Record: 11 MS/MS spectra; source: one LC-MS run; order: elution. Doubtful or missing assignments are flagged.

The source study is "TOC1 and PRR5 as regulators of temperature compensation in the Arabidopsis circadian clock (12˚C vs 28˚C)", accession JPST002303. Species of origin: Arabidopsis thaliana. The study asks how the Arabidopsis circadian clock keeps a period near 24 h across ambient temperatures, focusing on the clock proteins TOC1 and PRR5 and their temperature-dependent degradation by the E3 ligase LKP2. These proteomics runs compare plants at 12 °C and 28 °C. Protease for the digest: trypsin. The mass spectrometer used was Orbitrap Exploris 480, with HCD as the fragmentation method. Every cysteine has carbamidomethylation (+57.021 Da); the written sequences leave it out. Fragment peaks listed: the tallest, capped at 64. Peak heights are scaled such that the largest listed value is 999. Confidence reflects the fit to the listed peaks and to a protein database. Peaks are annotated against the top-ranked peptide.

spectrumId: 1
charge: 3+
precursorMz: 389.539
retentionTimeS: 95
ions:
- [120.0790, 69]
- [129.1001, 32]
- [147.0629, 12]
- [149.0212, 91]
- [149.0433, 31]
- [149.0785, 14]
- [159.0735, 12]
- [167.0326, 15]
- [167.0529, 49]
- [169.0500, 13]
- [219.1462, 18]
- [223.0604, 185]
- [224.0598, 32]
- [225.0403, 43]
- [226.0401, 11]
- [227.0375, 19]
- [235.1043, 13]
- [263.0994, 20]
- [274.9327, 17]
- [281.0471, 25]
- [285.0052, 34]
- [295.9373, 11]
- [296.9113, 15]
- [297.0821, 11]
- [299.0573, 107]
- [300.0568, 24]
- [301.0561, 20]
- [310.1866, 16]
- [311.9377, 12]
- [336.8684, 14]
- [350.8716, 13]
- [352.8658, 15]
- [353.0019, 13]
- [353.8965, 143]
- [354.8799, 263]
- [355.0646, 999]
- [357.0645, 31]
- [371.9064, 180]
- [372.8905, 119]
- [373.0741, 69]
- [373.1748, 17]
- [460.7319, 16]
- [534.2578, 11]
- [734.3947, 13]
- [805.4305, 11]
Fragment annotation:
ion	m/z
y5(2+)	310.1866
y6	734.3947
y7	805.4305
y8(2+)	460.7319
a2	219.1462
immonium F	120.0790
Rank 1: VFDADTKKDK
P(correct): 90%
Modified residues: none
Calculated mass: 1165.5979 Da
Explained intensity: 5%
Measured neutral mass: 1165.595 Da

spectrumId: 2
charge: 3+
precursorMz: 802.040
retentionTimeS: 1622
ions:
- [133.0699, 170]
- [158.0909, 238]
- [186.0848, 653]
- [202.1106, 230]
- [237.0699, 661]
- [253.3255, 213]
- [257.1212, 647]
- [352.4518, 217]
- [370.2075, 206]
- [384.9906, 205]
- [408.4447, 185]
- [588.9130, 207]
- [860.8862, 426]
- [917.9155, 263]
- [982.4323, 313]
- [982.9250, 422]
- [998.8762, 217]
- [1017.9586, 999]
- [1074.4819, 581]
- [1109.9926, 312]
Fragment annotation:
ion	m/z
y17(2+)	917.9155
y18(2+)	982.4323
y19(2+)	1017.9586
y20(2+)	1074.4819
y21(2+)	1109.9926
b2	186.0848
b3	257.1212
b4	370.2075
a2	158.0909
Rank 1: NAALAEDVASSGRNEQSQGSEQR
P(correct): 60%
Alternatives: another sequence or form (40%)
Measured neutral mass: 2403.098 Da

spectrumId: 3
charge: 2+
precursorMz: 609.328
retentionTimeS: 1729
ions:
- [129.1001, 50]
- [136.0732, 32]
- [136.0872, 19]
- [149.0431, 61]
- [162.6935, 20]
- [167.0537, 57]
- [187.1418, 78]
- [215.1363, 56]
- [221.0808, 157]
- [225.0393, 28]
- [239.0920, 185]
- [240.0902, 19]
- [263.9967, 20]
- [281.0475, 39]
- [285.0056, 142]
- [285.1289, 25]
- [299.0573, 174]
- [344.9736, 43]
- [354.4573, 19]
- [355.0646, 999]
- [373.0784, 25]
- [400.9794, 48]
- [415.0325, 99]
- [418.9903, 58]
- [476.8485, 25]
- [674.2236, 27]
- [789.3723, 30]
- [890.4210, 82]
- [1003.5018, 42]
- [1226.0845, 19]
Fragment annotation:
ion	m/z
y8	789.3723
y9	890.4210
y10	1003.5018
b2	215.1363
a2	187.1418
Rank 1: TIITSGADGQVR
P(correct): 90%
Modified residues: none
Calculated mass: 1216.6412 Da
Explained intensity: 11%
Measured neutral mass: 1216.641 Da

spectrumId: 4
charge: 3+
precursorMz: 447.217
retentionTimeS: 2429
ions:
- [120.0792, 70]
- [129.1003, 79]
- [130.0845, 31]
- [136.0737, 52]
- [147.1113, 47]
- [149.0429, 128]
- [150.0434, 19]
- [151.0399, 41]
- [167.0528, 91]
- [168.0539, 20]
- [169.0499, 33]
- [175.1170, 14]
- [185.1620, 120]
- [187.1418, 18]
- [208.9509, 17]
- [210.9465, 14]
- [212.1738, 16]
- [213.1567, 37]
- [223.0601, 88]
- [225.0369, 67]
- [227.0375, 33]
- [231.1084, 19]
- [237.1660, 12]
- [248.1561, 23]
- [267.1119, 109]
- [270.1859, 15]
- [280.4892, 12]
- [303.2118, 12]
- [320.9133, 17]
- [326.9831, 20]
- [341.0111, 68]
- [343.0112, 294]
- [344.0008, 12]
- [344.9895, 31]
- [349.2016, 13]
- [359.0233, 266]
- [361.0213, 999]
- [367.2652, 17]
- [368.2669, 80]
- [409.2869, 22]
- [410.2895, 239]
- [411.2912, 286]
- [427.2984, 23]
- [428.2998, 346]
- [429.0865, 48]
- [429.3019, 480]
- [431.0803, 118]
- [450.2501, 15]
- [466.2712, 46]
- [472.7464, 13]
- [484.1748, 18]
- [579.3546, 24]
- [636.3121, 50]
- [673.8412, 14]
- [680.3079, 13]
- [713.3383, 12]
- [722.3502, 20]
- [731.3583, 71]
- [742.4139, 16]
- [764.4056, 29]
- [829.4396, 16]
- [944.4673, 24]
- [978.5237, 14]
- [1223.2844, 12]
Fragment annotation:
ion	m/z
y1	175.1170
y2	303.2118
y3	466.2712
y4	579.3546
y5	742.4139
y6	829.4396
y7	944.4673
y7(2+)	472.7464
immonium F	120.0792
immonium Y	136.0737
Rank 1: M[Oxidation]TFDSYLYKR
P(correct): 90%
Modified residues: oxidation on M1
Calculated mass: 1338.6278 Da
Explained intensity: 6%
Protein: Geranylgeranyl diphosphate reductase, chloroplastic (CHLP, Q9CA67)
Organism: Arabidopsis thaliana
Measured neutral mass: 1338.629 Da

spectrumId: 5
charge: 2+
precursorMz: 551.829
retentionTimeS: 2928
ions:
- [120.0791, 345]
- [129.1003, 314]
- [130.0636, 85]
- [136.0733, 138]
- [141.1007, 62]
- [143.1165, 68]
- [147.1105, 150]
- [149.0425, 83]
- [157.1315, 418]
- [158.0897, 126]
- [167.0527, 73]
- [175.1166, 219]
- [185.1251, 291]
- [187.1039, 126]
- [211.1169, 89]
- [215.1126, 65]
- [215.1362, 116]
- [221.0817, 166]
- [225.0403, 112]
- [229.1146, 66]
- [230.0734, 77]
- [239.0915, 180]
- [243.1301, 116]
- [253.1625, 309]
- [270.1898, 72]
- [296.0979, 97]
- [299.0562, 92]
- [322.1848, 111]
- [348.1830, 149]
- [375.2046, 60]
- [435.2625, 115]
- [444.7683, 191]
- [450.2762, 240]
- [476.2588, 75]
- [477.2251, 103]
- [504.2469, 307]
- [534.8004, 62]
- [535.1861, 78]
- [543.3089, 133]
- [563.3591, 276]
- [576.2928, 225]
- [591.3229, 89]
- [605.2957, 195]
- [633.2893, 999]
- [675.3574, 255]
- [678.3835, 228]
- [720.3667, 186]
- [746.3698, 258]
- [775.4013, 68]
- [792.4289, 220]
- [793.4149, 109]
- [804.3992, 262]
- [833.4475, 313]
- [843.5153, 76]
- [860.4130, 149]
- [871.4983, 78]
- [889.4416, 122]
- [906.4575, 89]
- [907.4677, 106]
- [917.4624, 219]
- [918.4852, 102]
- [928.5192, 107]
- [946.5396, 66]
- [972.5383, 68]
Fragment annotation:
ion	m/z
y1	175.1166
y7	720.3667
y8	833.4475
b2	270.1898
b8	871.4983
b9	928.5192
y1-NH3	158.0897
y2-NH3	215.1126
b2-NH3	253.1625
precursor-NH3(2+)	543.3089
immonium F	120.0791
Rank 1: IRIGINGFGR
P(correct): 90%
Modified residues: none
Calculated mass: 1101.6407 Da
Explained intensity: 19%
Measured neutral mass: 1101.643 Da
Another precursor seems to contribute: ARFEELNNDLFRK (3+, m/z 551.29): y1 147.1105, b3 375.2046, y3 450.2762, b4 504.2469, y4 563.3591, b5 633.2893, y5 678.3835, b6 746.3698, b7 860.4130, y7 906.4575

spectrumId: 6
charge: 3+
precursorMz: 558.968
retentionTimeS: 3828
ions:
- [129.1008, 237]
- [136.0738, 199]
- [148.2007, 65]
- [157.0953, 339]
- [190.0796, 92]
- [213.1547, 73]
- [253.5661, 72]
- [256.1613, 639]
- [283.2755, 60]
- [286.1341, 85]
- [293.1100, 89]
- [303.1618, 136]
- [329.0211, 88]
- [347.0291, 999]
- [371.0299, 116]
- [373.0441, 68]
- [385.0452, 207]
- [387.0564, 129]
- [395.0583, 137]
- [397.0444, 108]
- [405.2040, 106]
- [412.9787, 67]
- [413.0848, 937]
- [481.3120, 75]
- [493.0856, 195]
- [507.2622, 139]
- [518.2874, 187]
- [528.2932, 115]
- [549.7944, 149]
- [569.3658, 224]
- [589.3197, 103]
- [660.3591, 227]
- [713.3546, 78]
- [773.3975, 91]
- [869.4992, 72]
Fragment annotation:
ion	m/z
y3	405.2040
y4	518.2874
y5	589.3197
y6	660.3591
b7	773.3975
Rank 1: TSVKELDLEAALTER
P(correct): 90%
Modified residues: none
Calculated mass: 1673.8836 Da
Explained intensity: 11%
Measured neutral mass: 1673.882 Da

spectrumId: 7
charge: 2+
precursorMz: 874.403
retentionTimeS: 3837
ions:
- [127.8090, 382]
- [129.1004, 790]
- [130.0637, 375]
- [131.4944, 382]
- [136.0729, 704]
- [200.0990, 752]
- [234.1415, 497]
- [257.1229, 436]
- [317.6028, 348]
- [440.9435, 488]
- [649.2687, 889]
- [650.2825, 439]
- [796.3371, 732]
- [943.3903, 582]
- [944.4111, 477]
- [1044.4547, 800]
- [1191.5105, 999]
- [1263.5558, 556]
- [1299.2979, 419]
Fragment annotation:
ion	m/z
y2	234.1415
y6	649.2687
y7	796.3371
y8	943.3903
y9	1044.4547
y10	1191.5105
b3	200.0990
y1-H2O	129.1004
GQA internal	257.1229
Rank 1: AGATGQAFTFFGDQDSK
P(correct): 90%
Modified residues: none
Calculated mass: 1746.7849 Da
Explained intensity: 59%
Measured neutral mass: 1746.791 Da

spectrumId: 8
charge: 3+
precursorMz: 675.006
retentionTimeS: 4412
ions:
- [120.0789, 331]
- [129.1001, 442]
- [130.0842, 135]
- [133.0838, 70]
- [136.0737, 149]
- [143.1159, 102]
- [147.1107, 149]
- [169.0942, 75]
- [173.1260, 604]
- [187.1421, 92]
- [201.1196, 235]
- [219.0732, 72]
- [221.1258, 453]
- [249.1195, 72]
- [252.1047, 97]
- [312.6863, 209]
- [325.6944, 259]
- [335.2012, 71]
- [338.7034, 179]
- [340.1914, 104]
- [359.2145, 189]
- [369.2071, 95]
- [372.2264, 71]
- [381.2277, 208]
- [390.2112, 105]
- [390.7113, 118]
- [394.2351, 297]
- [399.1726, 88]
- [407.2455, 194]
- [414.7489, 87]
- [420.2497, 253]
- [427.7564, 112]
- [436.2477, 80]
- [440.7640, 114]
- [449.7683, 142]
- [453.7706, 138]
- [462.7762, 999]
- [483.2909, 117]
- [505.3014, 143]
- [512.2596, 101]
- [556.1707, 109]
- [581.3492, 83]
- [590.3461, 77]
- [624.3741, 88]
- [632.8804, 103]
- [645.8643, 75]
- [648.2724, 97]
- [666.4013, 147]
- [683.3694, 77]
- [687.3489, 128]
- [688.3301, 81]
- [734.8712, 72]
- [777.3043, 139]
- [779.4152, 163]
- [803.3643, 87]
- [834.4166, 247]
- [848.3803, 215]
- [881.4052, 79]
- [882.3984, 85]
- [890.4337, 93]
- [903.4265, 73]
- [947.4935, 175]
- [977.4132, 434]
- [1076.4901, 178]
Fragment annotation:
ion	m/z
y1	147.1107
y4	436.2477
y6	687.3489
y7	834.4166
y8	947.4935
b2	201.1196
b8	848.3803
b9	977.4132
b10	1076.4901
b16(2+)	903.4265
y1-H2O	129.1001
y1-NH3	130.0842
a2	173.1260
FNH internal	399.1726
immonium F	120.0789
Rank 1: SLGGRDFDEVLFNHFAAK
P(correct): 99%
Modified residues: none
Calculated mass: 2021.9959 Da
Explained intensity: 33%
Measured neutral mass: 2021.996 Da

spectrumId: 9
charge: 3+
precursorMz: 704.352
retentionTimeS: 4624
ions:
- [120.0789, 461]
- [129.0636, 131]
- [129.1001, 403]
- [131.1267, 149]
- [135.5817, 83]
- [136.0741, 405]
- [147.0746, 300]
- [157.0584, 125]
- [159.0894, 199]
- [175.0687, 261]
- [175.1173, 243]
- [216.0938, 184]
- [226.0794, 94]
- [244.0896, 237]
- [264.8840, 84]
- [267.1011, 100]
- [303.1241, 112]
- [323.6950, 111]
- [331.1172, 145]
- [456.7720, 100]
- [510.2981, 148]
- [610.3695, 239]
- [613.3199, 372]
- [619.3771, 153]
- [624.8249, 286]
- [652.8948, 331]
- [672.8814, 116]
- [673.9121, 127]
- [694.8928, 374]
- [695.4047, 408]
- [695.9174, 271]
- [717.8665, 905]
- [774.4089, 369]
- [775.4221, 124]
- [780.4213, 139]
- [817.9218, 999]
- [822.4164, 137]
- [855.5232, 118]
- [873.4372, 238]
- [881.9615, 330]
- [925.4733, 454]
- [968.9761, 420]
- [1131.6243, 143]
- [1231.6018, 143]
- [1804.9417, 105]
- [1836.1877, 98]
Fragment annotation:
ion	m/z
y1	175.1173
y8(2+)	510.2981
y11(2+)	624.8249
y12(2+)	717.8665
y13(2+)	774.4089
y14(2+)	817.9218
y15(2+)	881.9615
y16(2+)	925.4733
b2	175.0687
b18(2+)	968.9761
y15-NH3(2+)	873.4372
b2-H2O	157.0584
b3-H2O	244.0896
b4-H2O	331.1172
a2	147.0746
SQ internal	216.0938
SSQ internal	303.1241
immonium F	120.0789
immonium W	159.0894
Rank 1: SSSSQSIWGGDREFLSIVR
P(correct): 90%
Modified residues: none
Calculated mass: 2110.0443 Da
Explained intensity: 56%
Measured neutral mass: 2110.034 Da

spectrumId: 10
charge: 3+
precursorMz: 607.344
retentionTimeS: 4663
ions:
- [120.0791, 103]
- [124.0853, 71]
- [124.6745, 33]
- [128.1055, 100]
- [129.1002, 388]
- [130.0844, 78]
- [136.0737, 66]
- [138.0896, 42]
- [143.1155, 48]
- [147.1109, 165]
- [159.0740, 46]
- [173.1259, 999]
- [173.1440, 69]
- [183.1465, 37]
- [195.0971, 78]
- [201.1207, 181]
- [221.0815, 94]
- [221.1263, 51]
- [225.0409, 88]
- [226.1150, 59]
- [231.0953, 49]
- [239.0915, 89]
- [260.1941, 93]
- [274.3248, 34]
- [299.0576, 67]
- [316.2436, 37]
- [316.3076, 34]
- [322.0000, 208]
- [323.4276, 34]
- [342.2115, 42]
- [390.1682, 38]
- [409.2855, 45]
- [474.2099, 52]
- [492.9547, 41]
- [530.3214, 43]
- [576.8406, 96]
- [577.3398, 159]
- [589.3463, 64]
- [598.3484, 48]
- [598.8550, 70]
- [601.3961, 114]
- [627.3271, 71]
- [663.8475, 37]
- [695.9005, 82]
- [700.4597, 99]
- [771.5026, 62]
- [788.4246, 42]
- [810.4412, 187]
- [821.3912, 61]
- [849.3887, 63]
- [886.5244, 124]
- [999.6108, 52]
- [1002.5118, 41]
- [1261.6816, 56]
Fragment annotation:
ion	m/z
y1	147.1109
y2	260.1941
y5	601.3961
y6	700.4597
y7	771.5026
y8	886.5244
y9	999.6108
y11	1261.6816
y14(2+)	810.4412
b2	201.1207
b7	821.3912
y1-H2O	129.1002
y1-NH3	130.0844
a2	173.1259
TE internal	231.0953
VNK internal	342.2115
TEKD internal	474.2099
immonium F	120.0791
Rank 1: TVTEKDFLDAVNKVIK
P(correct): 99%
Modified residues: none
Calculated mass: 1819.0091 Da
Explained intensity: 56%
Protein: 26S proteasome regulatory subunit 7 homolog A (RPT1A, Q9SSB5)
Organism: Arabidopsis thaliana
Measured neutral mass: 1819.010 Da

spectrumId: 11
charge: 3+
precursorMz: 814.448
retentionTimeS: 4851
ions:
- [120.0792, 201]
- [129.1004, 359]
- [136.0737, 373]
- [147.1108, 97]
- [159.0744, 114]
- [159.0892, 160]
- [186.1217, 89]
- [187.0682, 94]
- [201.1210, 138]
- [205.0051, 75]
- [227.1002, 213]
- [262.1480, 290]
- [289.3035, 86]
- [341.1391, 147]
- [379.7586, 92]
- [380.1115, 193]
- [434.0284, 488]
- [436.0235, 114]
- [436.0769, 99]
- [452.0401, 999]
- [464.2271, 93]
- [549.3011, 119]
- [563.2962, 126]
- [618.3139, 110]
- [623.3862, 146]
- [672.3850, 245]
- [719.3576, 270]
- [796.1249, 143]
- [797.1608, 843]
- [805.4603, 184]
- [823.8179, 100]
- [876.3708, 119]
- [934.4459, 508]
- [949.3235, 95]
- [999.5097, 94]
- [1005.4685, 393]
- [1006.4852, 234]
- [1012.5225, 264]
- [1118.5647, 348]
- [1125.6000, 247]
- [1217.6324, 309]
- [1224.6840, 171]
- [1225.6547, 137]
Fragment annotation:
ion	m/z
y2	262.1480
y5	618.3139
y6	719.3576
y8	934.4459
y10	1118.5647
y11	1217.6324
b6	672.3850
b9	1012.5225
b10	1125.6000
PEN internal	341.1391
Rank 1: SKLETLPENIVVIASQTQLDSR
P(correct): 90%
Modified residues: none
Calculated mass: 2440.3173 Da
Explained intensity: 28%
Protein: AAA+ ATPase domain-containing protein (At4g02480, A0A178UYB6)
Organism: Arabidopsis thaliana
Measured neutral mass: 2440.322 Da